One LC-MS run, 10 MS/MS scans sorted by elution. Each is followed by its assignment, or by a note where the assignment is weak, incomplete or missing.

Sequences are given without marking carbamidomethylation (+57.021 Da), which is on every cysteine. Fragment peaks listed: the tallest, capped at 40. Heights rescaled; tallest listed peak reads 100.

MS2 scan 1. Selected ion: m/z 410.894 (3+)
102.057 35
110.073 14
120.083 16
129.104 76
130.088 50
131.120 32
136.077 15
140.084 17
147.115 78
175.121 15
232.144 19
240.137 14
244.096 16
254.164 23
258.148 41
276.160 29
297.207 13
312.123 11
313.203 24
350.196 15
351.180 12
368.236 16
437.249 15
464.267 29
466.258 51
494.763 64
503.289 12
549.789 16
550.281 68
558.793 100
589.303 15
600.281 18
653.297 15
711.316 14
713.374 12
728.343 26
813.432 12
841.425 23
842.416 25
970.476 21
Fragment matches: 147.115 = y1 | 276.160 = y2 | 503.289 = y4 | 437.249 = y7²⁺ | 494.763 = y8²⁺ | 558.793 = y9²⁺ | 841.425 = b7 | 129.104 = y1-H2O | 130.088 = y1-NH3 | 258.148 = y2-H2O | 350.196 = y6-H2O²⁺ | 549.789 = y9-H2O²⁺ | 550.281 = y9-NH3²⁺ | 813.432 = a7 | 244.096 = int. QD | 102.057 = Imm-E
Best match: LQDRDVNIEK at M+1
Estimated confidence: 0.99
Cleavages seen: 7 of 9

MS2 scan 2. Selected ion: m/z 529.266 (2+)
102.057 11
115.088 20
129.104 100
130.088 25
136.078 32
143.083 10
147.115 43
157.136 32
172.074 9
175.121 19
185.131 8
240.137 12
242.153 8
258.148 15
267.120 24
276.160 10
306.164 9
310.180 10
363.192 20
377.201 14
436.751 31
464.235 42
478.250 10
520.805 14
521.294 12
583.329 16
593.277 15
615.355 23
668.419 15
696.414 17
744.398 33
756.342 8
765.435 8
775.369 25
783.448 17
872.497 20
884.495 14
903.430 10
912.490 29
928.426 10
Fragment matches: 147.115 = y1 | 310.180 = y2 | 928.426 = y6 | 258.148 = b2 | 130.088 = y1-NH3 | 240.137 = b2-H2O | 136.078 = Imm-Y
Best match: KEYYYYK at M+1
Estimated confidence: 0.95
Cleavages seen: 4 of 6

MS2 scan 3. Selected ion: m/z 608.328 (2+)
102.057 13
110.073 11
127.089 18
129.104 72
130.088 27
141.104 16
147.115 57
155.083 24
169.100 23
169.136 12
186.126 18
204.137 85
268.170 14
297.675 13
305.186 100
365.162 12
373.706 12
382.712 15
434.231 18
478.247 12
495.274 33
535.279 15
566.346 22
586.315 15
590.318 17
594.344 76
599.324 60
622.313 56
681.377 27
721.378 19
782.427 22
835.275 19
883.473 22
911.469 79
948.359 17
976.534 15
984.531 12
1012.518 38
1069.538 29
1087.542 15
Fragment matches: 147.115 = y1 | 204.137 = y2 | 305.186 = y3 | 434.231 = y4 | 535.279 = y5 | 622.313 = y6 | 721.378 = y7 | 495.274 = b5 | 594.344 = b6 | 297.675 = b6²⁺ | 681.377 = b7 | 782.427 = b8 | 911.469 = b9 | 1012.518 = b10 | 1069.538 = b11 | 129.104 = y1-H2O | 130.088 = y1-NH3 | 186.126 = y2-H2O | 365.162 = b4-NH3 | 478.247 = b5-NH3 | 382.712 = b8-H2O²⁺ | 566.346 = a6 | 883.473 = a9 | 984.531 = a10 | 599.324 = parent-H2O²⁺ | 102.057 = Imm-E
Best match: RN(-nh3)GALVSTETGK
Estimated confidence: 0.70

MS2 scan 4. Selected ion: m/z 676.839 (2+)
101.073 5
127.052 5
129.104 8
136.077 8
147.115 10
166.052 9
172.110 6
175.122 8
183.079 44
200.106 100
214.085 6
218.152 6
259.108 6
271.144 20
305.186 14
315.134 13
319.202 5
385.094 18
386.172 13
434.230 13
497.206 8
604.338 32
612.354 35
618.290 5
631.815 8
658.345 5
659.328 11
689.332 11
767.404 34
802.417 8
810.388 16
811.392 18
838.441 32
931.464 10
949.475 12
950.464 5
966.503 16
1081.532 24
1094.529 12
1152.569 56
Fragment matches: 147.115 = y1 | 218.152 = y2 | 305.186 = y3 | 434.230 = y4 | 604.338 = y6 | 767.404 = y7 | 838.441 = y8 | 966.503 = y9 | 1081.532 = y10 | 1152.569 = y11 | 200.106 = b2 | 271.144 = b3 | 386.172 = b4 | 129.104 = y1-H2O | 949.475 = y9-NH3 | 631.815 = y12-H2O²⁺ | 183.079 = b2-NH3 | 497.206 = b5-NH3 | 172.110 = a2 | 315.134 = int. QAD | 101.073 = Imm-Q | 136.077 = Imm-Y
Best match: AQADQAYGLESAK at M+1
Estimated confidence: 0.99
Cleavages seen: 10 of 12

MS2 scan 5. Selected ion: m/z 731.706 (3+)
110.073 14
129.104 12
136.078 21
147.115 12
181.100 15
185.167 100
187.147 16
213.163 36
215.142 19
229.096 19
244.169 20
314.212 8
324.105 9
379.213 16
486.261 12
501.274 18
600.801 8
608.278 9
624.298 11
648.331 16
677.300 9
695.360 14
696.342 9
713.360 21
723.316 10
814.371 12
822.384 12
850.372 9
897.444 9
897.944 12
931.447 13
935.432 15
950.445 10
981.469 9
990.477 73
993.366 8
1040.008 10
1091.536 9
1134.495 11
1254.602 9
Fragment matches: 147.115 = y1 | 648.331 = y6 | 1091.536 = y10 | 1254.602 = y11 | 696.342 = y12²⁺ | 897.444 = y16²⁺ | 1040.008 = y19²⁺ | 213.163 = b2 | 129.104 = y1-H2O | 981.469 = y18-H2O²⁺ | 185.167 = a2 | 110.073 = Imm-H | 136.078 = Imm-Y | 897.944 = y16²⁺ M+1
Best match: LVGETVTTHYTVENPSSTEK at M+1
Estimated confidence: 0.90
Cleavages seen: 8 of 19

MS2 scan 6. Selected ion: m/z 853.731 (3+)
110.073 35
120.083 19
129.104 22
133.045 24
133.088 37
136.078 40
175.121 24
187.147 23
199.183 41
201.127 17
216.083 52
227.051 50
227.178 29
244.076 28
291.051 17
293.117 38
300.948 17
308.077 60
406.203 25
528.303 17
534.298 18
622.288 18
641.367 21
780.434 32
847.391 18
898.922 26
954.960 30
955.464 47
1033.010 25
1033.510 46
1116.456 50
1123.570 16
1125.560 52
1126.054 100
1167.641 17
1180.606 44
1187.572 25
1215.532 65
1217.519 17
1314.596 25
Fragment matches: 175.121 = y1 | 1116.456 = y9 | 1215.532 = y10 | 1314.596 = y11 | 954.960 = y17²⁺ | 1033.010 = y19²⁺ | 1125.560 = y22²⁺ | 308.077 = b2 | 622.288 = b13²⁺ | 244.076 = b2-CH4SO | 133.045 = a1 | 847.391 = parent-NH3³⁺ | 110.073 = Imm-H | 136.078 = Imm-Y | 955.464 = y17²⁺ M+1 | 1033.510 = y19²⁺ M+1 | 1126.054 = y22²⁺ M+1
Best match: CM(ox)GGAGVISVASHVVGNEMSEMYR at M+2
Estimated confidence: 0.90
Cleavages seen: 7 of 23

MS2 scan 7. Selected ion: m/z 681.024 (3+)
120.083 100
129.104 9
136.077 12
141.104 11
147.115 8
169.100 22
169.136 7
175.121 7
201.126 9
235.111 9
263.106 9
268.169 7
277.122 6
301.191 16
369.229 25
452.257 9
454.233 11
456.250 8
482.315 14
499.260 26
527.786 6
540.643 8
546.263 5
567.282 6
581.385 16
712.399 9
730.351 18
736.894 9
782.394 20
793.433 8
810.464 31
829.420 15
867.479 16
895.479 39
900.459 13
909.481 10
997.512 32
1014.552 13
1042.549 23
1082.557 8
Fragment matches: 147.115 = y1 | 452.257 = y4 | 567.282 = y5 | 730.351 = y6 | 829.420 = y7 | 900.459 = y8 | 997.512 = y9 | 499.260 = y9²⁺ | 782.394 = b6 | 895.479 = b7 | 1042.549 = b8 | 736.894 = b12²⁺ | 129.104 = y1-H2O | 201.126 = y2-NH3 | 867.479 = a7 | 1014.552 = a8 | 141.104 = int. PA-CO | 169.100 = int. PA | 235.111 = int. FS | 263.106 = int. DF | 268.169 = int. PAV | 546.263 = int. PAVYD | 120.083 = Imm-F | 136.077 = Imm-Y
Best match: YRLEGYLFPAVYDFSAK at M+2
Estimated confidence: 0.99
Cleavages seen: 9 of 16

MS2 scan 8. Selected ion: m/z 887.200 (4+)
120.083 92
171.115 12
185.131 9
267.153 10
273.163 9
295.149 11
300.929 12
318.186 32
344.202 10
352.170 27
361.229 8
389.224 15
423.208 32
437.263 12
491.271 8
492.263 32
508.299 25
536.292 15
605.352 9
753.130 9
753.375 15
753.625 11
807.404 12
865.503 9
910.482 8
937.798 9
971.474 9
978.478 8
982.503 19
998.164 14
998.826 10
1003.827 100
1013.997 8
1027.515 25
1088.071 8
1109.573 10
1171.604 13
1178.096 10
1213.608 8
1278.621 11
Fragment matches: 492.263 = y4 | 605.352 = y5 | 865.503 = y7 | 1109.573 = y9 | 978.478 = y16²⁺ | 1013.997 = y17²⁺ | 1178.096 = y20²⁺ | 1213.608 = y21²⁺ | 937.798 = y25³⁺ | 971.474 = y26³⁺ | 1003.827 = y27³⁺ | 1027.515 = y28³⁺ | 171.115 = b2 | 318.186 = b3 | 536.292 = b5 | 508.299 = a5 | 185.131 = int. LA | 267.153 = int. FF-CO | 295.149 = int. FF | 352.170 = int. GFF | 423.208 = int. GFFA | 120.083 = Imm-F
Best match: LGFFAPTAGQEASQLASHFAM(ox)EKEDFLLPGYR at M+1
Estimated confidence: 0.90
Cleavages seen: 14 of 31

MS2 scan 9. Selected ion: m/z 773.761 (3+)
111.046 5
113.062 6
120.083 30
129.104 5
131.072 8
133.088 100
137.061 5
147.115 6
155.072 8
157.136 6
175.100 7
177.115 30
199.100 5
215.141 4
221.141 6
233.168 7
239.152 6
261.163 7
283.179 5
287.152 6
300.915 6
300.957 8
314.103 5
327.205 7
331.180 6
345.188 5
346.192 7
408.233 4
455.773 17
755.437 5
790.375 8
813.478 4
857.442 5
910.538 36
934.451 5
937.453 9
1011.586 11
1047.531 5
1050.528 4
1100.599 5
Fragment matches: 147.115 = y1 | 813.478 = y7 | 910.538 = y8 | 455.773 = y8²⁺ | 1011.586 = y9 | 934.451 = b8 | 1047.531 = b9 | 129.104 = y1-H2O | 408.233 = int. FIF | 120.083 = Imm-F
Best match: EKM(ox)PEGVFIFLTPPDLVELK at M+1
Estimated confidence: 0.90
Cleavages seen: 6 of 19

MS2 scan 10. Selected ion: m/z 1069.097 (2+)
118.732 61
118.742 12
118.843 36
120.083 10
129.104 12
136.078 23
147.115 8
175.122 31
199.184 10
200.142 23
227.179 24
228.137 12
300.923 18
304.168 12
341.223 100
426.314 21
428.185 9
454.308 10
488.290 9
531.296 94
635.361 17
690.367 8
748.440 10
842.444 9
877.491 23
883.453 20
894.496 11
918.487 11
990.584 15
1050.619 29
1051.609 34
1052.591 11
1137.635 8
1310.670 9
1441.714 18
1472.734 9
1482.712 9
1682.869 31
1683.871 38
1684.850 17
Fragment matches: 147.115 = y1 | 690.367 = y6 | 918.487 = y8 | 1472.734 = y12 | 1682.869 = y14 | 227.179 = b2 | 341.223 = b3 | 454.308 = b4 | 129.104 = y1-H2O | 199.184 = a2 | 426.314 = a4 | 136.078 = Imm-Y | 1683.871 = y14 M+1
Best match: LLNIPIDYYIEVNMQGIK at M+1
Estimated confidence: 0.85
Cleavages seen: 7 of 17

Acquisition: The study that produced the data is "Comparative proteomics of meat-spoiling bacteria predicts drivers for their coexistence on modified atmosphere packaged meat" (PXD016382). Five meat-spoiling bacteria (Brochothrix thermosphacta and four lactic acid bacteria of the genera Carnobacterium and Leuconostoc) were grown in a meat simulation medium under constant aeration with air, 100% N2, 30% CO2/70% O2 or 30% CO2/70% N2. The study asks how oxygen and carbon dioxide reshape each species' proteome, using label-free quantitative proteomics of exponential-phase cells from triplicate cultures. Digestion: trypsin. MS instrument: Q Exactive HF-X | fragmentation: HCD.